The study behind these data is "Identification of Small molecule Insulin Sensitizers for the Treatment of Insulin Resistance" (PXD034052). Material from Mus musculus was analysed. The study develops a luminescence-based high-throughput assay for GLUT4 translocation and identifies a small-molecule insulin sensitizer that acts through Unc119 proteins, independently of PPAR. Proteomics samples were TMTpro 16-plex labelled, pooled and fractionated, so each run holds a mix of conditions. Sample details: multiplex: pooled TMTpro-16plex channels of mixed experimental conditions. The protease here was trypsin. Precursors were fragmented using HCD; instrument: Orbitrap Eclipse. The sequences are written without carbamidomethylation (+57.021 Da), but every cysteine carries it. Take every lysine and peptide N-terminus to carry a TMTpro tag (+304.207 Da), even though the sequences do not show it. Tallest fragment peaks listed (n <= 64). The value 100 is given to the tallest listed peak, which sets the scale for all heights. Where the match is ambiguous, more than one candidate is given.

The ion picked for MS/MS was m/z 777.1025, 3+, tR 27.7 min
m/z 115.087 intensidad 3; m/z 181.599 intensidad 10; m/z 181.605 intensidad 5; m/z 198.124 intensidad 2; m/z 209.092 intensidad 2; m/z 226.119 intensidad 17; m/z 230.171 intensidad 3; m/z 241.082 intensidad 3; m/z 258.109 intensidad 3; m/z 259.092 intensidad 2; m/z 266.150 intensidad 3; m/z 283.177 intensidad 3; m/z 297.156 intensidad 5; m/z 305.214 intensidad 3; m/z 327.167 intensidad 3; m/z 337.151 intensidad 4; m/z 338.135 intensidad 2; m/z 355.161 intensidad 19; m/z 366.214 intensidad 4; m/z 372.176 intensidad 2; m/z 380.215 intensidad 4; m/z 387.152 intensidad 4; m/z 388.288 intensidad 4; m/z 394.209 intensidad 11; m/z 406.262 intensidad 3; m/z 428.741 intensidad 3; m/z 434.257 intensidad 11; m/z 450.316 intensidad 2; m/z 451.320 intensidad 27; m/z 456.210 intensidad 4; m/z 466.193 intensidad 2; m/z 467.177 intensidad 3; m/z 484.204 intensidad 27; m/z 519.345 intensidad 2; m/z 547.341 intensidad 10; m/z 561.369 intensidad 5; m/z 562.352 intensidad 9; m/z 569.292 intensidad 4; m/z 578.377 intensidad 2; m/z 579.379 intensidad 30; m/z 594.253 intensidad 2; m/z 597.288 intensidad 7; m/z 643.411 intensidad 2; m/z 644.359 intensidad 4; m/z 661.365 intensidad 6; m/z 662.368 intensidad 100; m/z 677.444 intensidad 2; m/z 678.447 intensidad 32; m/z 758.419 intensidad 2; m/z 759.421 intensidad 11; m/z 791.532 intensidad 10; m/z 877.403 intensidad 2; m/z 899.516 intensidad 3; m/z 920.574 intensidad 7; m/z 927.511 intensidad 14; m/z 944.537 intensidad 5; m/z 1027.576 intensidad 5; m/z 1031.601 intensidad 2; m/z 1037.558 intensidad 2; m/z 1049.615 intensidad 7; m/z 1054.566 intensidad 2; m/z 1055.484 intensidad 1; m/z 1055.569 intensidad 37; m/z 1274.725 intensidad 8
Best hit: EIDPPAQPQEEIVQK 99%
Modifications: only the fixed ones
Calculated mass: 2328.2822 Da
Bonds covered: 12 of 14
Precursor neutral mass: 2328.286 Da
Explained peaks:
662.37	b3
1055.57	b7
678.45	y3
579.38	y2
451.32	y1
484.20	PQEE internal
355.16	PQE internal
226.12	QP internal
927.51	b6
394.21	PPAQ internal
759.42	b4
434.26	b1
791.53	y4
547.34	b2
562.35	y2-NH3
1274.73	y8
1049.62	y6
920.57	y5
597.29	PQEEI internal
297.16	PAQ internal
561.37	y2-H2O
1027.58	a7
337.15	PQE-H2O internal
387.15	QEE internal
644.36	b3-H2O
305.21	tag ion
266.15	PPA internal
406.26	a1
899.52	a6
241.08	EE-H2O internal
258.11	QE internal
198.12	QP-CO internal
259.09	EE internal
1037.56	b7-H2O
372.18	EEI internal
519.35	a2
1031.60	y6-H2O